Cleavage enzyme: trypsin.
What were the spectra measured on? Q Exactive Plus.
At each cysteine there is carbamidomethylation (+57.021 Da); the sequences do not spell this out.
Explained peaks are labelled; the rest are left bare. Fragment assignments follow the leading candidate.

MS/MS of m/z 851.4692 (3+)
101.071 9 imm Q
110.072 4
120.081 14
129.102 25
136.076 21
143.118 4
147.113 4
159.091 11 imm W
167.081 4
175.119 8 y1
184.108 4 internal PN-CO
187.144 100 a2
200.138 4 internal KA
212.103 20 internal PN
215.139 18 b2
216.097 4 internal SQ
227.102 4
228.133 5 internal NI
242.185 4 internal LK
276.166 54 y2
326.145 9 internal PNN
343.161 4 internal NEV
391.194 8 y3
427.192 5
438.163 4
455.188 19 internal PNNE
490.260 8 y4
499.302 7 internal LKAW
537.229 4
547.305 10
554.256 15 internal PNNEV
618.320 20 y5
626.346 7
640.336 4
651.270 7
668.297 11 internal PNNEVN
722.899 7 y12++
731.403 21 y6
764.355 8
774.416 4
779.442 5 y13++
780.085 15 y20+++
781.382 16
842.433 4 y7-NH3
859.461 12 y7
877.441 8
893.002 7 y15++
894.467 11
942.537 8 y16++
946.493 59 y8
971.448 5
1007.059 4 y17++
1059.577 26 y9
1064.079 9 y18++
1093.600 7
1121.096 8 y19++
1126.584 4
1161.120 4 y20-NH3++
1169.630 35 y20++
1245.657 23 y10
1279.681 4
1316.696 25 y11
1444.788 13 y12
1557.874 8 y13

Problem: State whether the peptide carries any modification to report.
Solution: No reportable modification.

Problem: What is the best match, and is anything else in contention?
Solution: TIPNNEVNILKAWISQLQVDTR (confidence 99%)